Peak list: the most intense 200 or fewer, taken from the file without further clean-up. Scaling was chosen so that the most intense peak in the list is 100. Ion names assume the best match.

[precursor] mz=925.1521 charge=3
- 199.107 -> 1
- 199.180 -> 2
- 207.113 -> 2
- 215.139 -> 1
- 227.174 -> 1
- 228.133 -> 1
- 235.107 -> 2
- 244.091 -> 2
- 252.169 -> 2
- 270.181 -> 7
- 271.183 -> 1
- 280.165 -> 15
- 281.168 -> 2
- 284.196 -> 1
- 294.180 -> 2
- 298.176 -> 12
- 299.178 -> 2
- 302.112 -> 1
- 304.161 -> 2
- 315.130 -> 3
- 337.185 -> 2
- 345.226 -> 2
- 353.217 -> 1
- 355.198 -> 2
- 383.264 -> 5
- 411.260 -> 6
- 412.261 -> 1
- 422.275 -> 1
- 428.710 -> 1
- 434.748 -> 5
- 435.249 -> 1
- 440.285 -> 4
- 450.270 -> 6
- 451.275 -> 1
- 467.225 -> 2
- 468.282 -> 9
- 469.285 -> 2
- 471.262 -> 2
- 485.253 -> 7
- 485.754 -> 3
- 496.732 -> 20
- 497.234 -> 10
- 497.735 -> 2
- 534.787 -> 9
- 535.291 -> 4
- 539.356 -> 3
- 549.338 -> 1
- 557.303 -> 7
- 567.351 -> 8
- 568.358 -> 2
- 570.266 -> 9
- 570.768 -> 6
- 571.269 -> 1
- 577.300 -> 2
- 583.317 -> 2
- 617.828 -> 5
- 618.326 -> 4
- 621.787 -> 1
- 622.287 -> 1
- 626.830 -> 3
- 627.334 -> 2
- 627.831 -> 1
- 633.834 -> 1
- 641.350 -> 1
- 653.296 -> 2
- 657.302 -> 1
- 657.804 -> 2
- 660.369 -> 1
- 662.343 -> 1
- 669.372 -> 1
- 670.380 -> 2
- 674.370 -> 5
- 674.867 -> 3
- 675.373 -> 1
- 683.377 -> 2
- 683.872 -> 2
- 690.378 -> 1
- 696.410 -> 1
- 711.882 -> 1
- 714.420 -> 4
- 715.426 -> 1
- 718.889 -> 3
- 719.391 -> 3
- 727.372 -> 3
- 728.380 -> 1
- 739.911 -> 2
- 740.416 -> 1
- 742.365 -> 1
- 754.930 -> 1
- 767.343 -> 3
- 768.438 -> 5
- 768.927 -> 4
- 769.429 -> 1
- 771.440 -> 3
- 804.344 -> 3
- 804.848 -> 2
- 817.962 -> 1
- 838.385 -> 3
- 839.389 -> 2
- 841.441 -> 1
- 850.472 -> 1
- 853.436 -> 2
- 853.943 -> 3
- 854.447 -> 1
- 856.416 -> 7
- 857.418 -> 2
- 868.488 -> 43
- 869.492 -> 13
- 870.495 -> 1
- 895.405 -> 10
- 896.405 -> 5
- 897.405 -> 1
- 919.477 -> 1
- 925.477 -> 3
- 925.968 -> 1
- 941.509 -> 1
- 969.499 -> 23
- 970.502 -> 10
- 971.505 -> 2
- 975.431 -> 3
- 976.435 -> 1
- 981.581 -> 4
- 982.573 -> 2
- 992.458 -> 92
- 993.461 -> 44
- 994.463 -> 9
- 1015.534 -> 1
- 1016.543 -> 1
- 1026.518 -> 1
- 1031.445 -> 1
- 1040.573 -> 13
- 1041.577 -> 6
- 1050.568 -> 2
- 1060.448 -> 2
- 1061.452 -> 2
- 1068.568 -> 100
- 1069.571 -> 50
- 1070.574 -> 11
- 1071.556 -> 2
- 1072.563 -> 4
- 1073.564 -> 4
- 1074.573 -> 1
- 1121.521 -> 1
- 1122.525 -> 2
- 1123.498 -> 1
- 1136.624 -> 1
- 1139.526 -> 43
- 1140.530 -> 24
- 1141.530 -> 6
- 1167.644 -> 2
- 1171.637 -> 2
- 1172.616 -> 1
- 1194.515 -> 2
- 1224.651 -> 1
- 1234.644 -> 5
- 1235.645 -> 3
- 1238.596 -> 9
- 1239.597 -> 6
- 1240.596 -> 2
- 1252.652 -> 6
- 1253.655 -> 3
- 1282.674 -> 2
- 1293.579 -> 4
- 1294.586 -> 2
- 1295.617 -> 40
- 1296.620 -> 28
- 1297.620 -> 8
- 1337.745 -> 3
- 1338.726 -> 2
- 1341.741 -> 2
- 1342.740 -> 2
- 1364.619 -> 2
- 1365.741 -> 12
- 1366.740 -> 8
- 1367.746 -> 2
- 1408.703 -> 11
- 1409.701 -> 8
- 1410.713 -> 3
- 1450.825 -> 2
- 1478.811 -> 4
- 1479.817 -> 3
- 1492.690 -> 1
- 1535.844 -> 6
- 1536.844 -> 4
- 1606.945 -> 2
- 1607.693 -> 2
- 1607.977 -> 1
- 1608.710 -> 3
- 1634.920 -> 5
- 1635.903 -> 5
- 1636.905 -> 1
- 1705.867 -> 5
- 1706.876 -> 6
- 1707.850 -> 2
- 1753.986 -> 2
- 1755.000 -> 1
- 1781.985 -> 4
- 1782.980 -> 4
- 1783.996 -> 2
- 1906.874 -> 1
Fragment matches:
y2 +ER	304.161
y3 +Y	467.225
y5 +NW	767.343
y6 +A	838.385
y7 +G	895.405
y8 +P	992.458
y8^2	496.732
y9 +F	1139.526
y9^2	570.266
y10 +V	1238.596
y11 +G	1295.617
y12 +I	1408.703
y15 +PSL	1705.867
y15^2	853.436
b2 +VQ	228.133
b6	727.372
b7 +E	856.416
b7^2	428.710
b8 +L	969.499
b8^2	485.253
b9 +V	1068.568
b9^2	534.787
b10^2 +P	583.317
b11 +S	1252.652
b11^2	626.830
b12 +L	1365.741
b12^2	683.377
b13 +I	1478.811
b13^2	739.911
b14 +G	1535.844
b15 +V	1634.920
b15^2	817.962
b16 +F	1781.985
y8-NH3	975.431
y9-H2O	1121.521
b11-H2O	1234.644
b11-H2O^2	617.828
b12-H2O^2	674.370
a8	941.509
a9	1040.573
a11	1224.651
a12	1337.745
a13	1450.825
a16	1753.986
prec-NH3^3	919.477
int. LI-CO	199.180
int. LI	227.174
int. IGV	270.181
int. PSL-H2O	280.165
int. LIG	284.196
int. PSL	298.176
int. LIGV	383.264
int. PSLI	411.260
int. PSLIG	468.282
int. PSLIGV	567.351
int. IGV iso1	271.183
int. PSL-H2O iso1	281.168
int. PSL iso1	299.178
int. PSLI iso1	412.261
int. PSLIG iso1	469.285
b8^2 iso1	485.754
y8^2 iso1	497.234
y8^2 iso2	497.735
b9^2 iso1	535.291
int. PSLIGV iso1	568.358
y9^2 iso1	570.768
y9^2 iso2	571.269
b11-H2O^2 iso1	618.326
b11^2 iso1	627.334
b11^2 iso2	627.831
b12-H2O^2 iso1	674.867
b12-H2O^2 iso2	675.373
b6 iso1	728.380
b13^2 iso1	740.416
y6 iso1	839.389
y15^2 iso1	853.943
y15^2 iso2	854.447
b7 iso1	857.418
y7 iso1	896.405
y7 iso2	897.405
b8 iso1	970.502
b8 iso2	971.505
y8-NH3 iso1	976.435
y8 iso1	993.461
y8 iso2	994.463
a9 iso1	1041.577
b9 iso1	1069.571
b9 iso2	1070.574
y9 iso1	1140.530
y9 iso2	1141.530
b11-H2O iso1	1235.645
y10 iso1	1239.597
y10 iso2	1240.596
b11 iso1	1253.655
y11 iso1	1296.620
y11 iso2	1297.620
b12 iso1	1366.740
b12 iso2	1367.746
y12 iso1	1409.701
y12 iso2	1410.713
b13 iso1	1479.817
b14 iso1	1536.844
y15 iso1	1706.876
a16 iso1	1755.000
b16 iso1	1782.980
b16 iso2	1783.996
Ranked matches:
1. VQVREDELVPSLIGVFPGANWYER	secure, 99%
Elemental formula: C127H193N33O37
Calculated monoisotopic mass: 2772.4235 Da
Error: +3.9 ppm
Matched intensity: 79%
Bond coverage: 17 of 23
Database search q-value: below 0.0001
Protein match: NADH-quinone oxidoreductase chain 5 (nqo5, P29917)
Species: Paracoccus denitrificans
Measured neutral mass: 2772.434 Da
Further peaks fit a co-eluting peptide: YADGSFFDKYVAQDWLPTLPDVAR (3+, m/z 925.45): b2 235.107, y3 345.226, y5 557.303, y7 771.440, y8 868.488, b9 1031.445, y10 1167.644, b10 1194.515, y11 1282.674, b11 1293.579, b12 1364.619, b14 1607.693, b16 1906.874

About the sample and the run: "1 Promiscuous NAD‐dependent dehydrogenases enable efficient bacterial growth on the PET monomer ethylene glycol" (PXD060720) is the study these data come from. The analysed material came from Paracoccus denitrificans SD1. Recorded for this sample: material: cells. Digestion was done with trypsin. Mass spectrometer Orbitrap Exploris 480, fragmentation HCD.